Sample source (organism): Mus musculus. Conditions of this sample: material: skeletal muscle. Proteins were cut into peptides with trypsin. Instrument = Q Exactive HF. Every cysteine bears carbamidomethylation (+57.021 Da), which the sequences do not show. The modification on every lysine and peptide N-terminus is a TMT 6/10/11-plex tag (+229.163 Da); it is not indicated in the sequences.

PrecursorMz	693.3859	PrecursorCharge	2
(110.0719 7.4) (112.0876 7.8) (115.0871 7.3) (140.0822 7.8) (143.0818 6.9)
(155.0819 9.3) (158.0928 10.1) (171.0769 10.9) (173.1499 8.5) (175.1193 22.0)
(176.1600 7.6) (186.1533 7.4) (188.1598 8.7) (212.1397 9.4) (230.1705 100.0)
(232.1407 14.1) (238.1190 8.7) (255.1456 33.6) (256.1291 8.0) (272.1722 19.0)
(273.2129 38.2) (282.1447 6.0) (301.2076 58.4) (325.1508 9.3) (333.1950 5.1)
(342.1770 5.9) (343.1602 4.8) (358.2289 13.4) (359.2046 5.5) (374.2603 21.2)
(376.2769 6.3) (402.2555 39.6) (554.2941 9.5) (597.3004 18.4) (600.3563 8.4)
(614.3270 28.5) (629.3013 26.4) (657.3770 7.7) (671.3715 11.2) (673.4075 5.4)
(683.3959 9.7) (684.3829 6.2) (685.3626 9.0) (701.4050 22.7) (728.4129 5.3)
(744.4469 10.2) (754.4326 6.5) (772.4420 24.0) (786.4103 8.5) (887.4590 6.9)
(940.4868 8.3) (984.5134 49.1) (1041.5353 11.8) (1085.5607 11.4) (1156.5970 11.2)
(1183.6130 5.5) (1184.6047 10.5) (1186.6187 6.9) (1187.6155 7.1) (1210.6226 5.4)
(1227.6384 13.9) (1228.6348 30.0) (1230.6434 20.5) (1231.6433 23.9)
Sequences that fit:
* ATPTTAPGTSPR | high
Mods: only the fixed ones
Elemental formula: C56[13C]4H101N16[15N]O20
Calculated mass: 1384.7513 Da
Mass error: +4.3 ppm
Matched intensity: 64%
Protein: Arf-GAP with GTPase, ANK repeat and PH domain-containing protein 3 (Agap3, Q8VHH5)
Protein positions: 469-480
Observed mass: 1384.757 Da
Order not fixed by the main ion series: P7-T9
Fragment matches:
(110.0719 7.4) [none] (112.0876 7.8) [Imm-R-NH3] (115.0871 7.3) [none] (140.0822 7.8) [none] (143.0818 6.9) [none]
(155.0819 9.3) [int PG] (158.0928 10.1) [y1-NH3+] (171.0769 10.9) [none] (173.1499 8.5) [none] (175.1193 22.0) [y1+]
(176.1600 7.6) [none] (186.1533 7.4) [none] (188.1598 8.7) [none] (212.1397 9.4) [none] (230.1705 100.0) [whole tag]
(232.1407 14.1) [none] (238.1190 8.7) [int PGT-H2O] (255.1456 33.6) [y2-NH3+] (256.1291 8.0) [int PGT] (272.1722 19.0) [y2+]
(273.2129 38.2) [a1+] (282.1447 6.0) [none] (301.2076 58.4) [b1+] (325.1508 9.3) [none] (333.1950 5.1) [none]
(342.1770 5.9) [y3-NH3+] (343.1602 4.8) [int PGTS] (358.2289 13.4) [none] (359.2046 5.5) [y3+] (374.2603 21.2) [a2+]
(376.2769 6.3) [none] (402.2555 39.6) [b2+] (554.2941 9.5) [none] (597.3004 18.4) [y6-NH3+] (600.3563 8.4) [b4+]
(614.3270 28.5) [y6+] (629.3013 26.4) [none] (657.3770 7.7) [none] (671.3715 11.2) [none] (673.4075 5.4) [a5+]
(683.3959 9.7) [b5-H2O+] (684.3829 6.2) [p-H2O++] (685.3626 9.0) [y7+] (701.4050 22.7) [b5+] (728.4129 5.3) [none]
(744.4469 10.2) [a6+] (754.4326 6.5) [b6-H2O+] (772.4420 24.0) [b6+] (786.4103 8.5) [y8+] (887.4590 6.9) [y9+]
(940.4868 8.3) [none] (984.5134 49.1) [y10+] (1041.5353 11.8) [none] (1085.5607 11.4) [y11+] (1156.5970 11.2) [none]
(1183.6130 5.5) [none] (1184.6047 10.5) [none] (1186.6187 6.9) [none] (1187.6155 7.1) [none] (1210.6226 5.4) [none]
(1227.6384 13.9) [none] (1228.6348 30.0) [none] (1230.6434 20.5) [none] (1231.6433 23.9) [none]